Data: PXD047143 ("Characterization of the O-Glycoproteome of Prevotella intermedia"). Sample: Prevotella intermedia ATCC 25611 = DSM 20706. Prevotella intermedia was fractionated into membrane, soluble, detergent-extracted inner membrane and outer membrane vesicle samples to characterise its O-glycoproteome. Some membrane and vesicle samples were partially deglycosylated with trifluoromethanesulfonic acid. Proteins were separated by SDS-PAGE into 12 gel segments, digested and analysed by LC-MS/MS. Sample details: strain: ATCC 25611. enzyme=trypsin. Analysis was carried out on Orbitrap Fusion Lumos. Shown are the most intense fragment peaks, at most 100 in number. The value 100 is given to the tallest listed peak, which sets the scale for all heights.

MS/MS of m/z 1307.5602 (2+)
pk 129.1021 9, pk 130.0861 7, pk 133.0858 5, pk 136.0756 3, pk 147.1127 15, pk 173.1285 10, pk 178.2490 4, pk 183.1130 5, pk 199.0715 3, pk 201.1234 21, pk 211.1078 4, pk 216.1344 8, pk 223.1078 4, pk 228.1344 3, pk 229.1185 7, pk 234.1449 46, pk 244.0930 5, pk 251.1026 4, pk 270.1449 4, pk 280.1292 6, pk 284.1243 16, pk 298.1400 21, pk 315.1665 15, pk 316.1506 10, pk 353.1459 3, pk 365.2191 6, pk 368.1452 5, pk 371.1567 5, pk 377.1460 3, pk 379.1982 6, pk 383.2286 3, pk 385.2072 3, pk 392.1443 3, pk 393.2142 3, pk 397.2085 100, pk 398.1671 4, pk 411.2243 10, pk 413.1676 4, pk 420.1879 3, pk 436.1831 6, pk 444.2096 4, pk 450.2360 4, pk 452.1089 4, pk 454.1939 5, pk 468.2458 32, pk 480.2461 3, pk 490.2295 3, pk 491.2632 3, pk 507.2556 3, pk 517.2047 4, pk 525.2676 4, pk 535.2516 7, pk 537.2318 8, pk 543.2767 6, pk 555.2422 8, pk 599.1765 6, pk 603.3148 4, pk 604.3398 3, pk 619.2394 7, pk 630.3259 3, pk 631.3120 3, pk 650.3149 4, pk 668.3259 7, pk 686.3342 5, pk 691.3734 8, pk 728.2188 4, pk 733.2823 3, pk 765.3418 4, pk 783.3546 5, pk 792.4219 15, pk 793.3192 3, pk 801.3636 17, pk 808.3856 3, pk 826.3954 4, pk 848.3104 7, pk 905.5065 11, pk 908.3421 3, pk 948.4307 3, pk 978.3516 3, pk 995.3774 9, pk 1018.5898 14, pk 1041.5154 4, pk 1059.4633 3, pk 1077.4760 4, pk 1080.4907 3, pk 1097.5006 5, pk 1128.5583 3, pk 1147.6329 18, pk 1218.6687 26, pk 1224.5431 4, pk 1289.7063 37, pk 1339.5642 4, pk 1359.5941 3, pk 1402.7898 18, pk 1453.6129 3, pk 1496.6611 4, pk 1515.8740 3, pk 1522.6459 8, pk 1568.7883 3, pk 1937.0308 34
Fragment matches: y1 +K (147.11), y2 +S (234.14), y3 +Y (397.21), y4 +A (468.25), y5 +C[+47.9847] (619.24), y6 +N (733.28), y7 +D (848.31), y8 +F (995.38), b2 +EV (229.12), b3 +S (316.15), b5 +LN (543.28), b8 +PGE (826.40), y1-H2O (129.10), y1-NH3 (130.09), y2-H2O (216.13), y3-H2O (379.20), y4-H2O (450.24), y8-NH3 (978.35), b2-H2O (211.11), b3-H2O (298.14), b4-H2O (411.22), b5-H2O (525.27), b8-H2O (808.39), a2 (201.12), internal YS-CO (223.11), internal LN (228.13), internal YS (251.10), internal PGE (284.12), internal SLN (315.17), internal PGES (371.16), internal FDN (377.15), internal DFE (392.14), internal NPGE (398.17), internal DNC[+47.9847]A (452.11), imm(Y) (136.08)
Match: EVSLNPGESTTIDFEFDNC[+47.9847]AYSK, fairly confident, 90%
Mods: trioxidation on C19
Molecular formula: C111H164N26O45S
Calculated monoisotopic mass: 2613.1065 Da
Mass error: -0.2 ppm
Bonds covered: 12 of 22